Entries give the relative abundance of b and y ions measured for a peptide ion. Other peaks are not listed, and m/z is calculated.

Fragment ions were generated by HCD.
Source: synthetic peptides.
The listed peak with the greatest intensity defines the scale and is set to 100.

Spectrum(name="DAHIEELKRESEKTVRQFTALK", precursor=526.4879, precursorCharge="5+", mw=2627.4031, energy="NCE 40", peaks=[(147.1128, 100, "y1"), (187.0713, 9, "b2"), (260.1969, 26, "y2"), (283.6321, 3, "b5²⁺"), (324.1302, 91, "b3"), (331.2340, 7, "y3"), (355.2135, 5, "y9³⁺"), (432.2816, 8, "y4"), (437.2143, 17, "b4"), (481.7927, 8, "y8²⁺"), (532.3166, 27, "y9²⁺"), (556.2847, 5, "b14³⁺"), (564.9846, 4, "y14³⁺"), (566.2569, 15, "b5"), (596.3641, 10, "y10²⁺"), (607.6829, 6, "y15³⁺"), (641.3412, 8, "b16³⁺"), (645.3776, 8, "y16³⁺"), (688.3918, 8, "y17³⁺"), (695.2995, 5, "b6"), (704.4014, 7, "y12²⁺"), (731.4059, 17, "y18³⁺"), (766.7327, 9, "b19³⁺"), (769.1006, 5, "y19³⁺"), (790.4118, 9, "b20³⁺"), (838.4660, 8, "y21³⁺")])

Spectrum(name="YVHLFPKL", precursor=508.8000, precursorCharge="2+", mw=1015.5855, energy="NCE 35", peaks=[(132.1019, 21, "y1"), (260.1969, 31, "y2"), (263.1390, 8, "b2"), (357.2496, 60, "y3"), (377.7342, 60, "y6²⁺"), (379.2052, 2, "b6²⁺"), (400.1979, 100, "b3"), (427.2683, 5, "y7²⁺"), (443.2527, 2, "b7²⁺"), (504.3181, 36, "y4"), (513.2820, 53, "b4"), (617.4021, 12, "y5"), (660.3504, 42, "b5"), (754.4610, 24, "y6"), (757.4032, 5, "b6"), (853.5294, 4, "y7"), (885.4981, 2, "b7")])

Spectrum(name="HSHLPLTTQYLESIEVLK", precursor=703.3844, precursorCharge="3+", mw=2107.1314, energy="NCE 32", peaks=[(147.1128, 31, "y1"), (225.0982, 23, "b2"), (260.1969, 24, "y2"), (286.6506, 36, "b5²⁺"), (343.1927, 32, "b6²⁺"), (359.2653, 21, "y3"), (362.1571, 12, "b3"), (393.7165, 23, "b7²⁺"), (444.2403, 19, "b8²⁺"), (475.2412, 100, "b4"), (488.3079, 21, "y4"), (508.2696, 41, "b9²⁺"), (572.2939, 8, "b5"), (589.8013, 27, "b10²⁺"), (601.3920, 9, "y5"), (685.3780, 31, "b6"), (688.4240, 40, "y6"), (786.4257, 8, "b7"), (817.4666, 99, "y7"), (930.5506, 74, "y8"), (1015.5320, 33, "b9"), (1093.6140, 76, "y9"), (1178.5953, 22, "b10"), (1322.7202, 9, "y11")])